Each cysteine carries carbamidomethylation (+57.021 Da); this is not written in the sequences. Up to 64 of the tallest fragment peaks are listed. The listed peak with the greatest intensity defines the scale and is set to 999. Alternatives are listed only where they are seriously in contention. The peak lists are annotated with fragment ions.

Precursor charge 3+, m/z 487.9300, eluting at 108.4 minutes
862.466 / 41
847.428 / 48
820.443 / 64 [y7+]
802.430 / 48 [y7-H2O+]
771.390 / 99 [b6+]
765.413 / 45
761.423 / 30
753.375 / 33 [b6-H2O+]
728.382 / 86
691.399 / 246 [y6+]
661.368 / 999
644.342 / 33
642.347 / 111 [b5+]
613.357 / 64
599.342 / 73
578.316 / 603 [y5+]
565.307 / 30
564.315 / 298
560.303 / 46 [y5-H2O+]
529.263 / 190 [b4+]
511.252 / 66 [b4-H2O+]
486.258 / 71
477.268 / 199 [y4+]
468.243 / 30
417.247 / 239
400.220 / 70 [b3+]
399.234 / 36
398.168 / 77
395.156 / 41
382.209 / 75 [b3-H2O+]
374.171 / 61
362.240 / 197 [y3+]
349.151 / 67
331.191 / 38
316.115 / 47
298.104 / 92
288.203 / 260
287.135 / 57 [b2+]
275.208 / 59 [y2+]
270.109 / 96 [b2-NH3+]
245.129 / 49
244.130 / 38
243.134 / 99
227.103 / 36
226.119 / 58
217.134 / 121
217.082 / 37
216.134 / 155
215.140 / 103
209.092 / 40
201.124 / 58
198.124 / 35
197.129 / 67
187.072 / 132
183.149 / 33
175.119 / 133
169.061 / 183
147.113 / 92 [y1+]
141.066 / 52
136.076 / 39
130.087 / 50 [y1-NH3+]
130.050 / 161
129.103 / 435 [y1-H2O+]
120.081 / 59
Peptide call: [+43.0058]-DKLELEITDSKK
Certainty: strong
Modified residues: carbamylation on the N-terminus | Formula: C62H108N16O24 | Theoretical neutral mass: 1460.7722 Da | Precursor error: -2.8 ppm | Cleavages seen: 10 of 11 | Protein: General vesicular transport factor p115 (USO1, O60763) | Position in protein: 893-904 | Organism: Homo sapiens | Neutral mass: 1460.768 Da | Order not shown by the fragments: D1-K2

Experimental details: Organism of origin: Homo sapiens. Experimental condition: strain: HEK293T; material: cells; method: Q Exactive, data-dependent MS/MS. Digested with trypsin. These are HCD spectra.